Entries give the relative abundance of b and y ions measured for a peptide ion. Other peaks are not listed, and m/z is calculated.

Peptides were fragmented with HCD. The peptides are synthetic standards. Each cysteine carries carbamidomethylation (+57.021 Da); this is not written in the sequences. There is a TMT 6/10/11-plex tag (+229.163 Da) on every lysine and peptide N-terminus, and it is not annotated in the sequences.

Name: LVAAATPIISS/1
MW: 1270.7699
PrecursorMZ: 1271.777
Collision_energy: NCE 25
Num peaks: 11
343.254 4 b1
442.323 10 b2
513.360 12 b3
516.303 7 y5
584.397 19 b4
617.350 3 y6
655.434 35 b5
756.482 100 b6
966.619 13 b8
1079.703 18 b9
1166.735 8 b10

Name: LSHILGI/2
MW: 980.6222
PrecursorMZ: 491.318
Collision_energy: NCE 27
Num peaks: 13
132.102 5 y1
189.123 10 y2
302.207 20 y3
340.718 100 b4++
343.254 2 b1
397.260 65 b5++
415.292 1 y4
425.771 42 b6++
430.286 3 b2
567.345 90 b3
680.429 39 b4
793.513 3 b5
850.535 2 b6

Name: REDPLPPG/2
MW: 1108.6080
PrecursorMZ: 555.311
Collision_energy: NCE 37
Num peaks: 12
173.092 33 y2
270.145 100 y3
364.200 10 b4++
386.271 2 b1
420.742 23 b5++
469.269 27 b6++
480.282 2 y5
515.314 2 b2
517.795 2 b7++
630.341 45 b3
727.394 4 b4
840.478 32 b5

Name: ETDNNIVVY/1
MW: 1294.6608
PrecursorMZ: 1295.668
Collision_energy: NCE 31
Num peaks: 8
359.213 11 b1
460.260 7 b2
575.287 39 b3
689.330 19 b4
803.373 100 b5
916.457 88 b6
1015.526 77 b7
1114.594 30 b8